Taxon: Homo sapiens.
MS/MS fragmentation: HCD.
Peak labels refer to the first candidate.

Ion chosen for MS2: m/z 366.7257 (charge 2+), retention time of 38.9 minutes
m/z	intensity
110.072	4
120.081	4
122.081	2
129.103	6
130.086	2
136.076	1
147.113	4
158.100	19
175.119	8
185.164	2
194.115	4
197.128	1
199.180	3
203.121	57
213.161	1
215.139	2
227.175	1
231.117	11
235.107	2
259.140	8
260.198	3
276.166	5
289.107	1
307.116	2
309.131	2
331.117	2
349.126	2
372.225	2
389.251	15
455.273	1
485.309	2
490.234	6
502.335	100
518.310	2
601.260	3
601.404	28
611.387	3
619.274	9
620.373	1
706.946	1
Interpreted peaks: 502.335 [y4+]; 203.121 [a2+]; 601.404 [y5+]; 389.251 [y3+]; 231.117 [b2+]; 175.119 [y1+]; 259.140 [y2-NH3+]; 276.166 [y2+]; 199.180 [int. LL-CO]; 185.164 [int. VL-CO]; 215.139 [int. LT]; 485.309 [y4-NH3+]; 372.225 [y3-NH3+]; 213.161 [int. VL]; 227.175 [int. LL]; 197.128 [int. LT-H2O]
Top candidate: MVLLTR (confidence 99%)
Error: +0.6 ppm
Explained intensity: 74%
Precursor neutral mass: 731.437 Da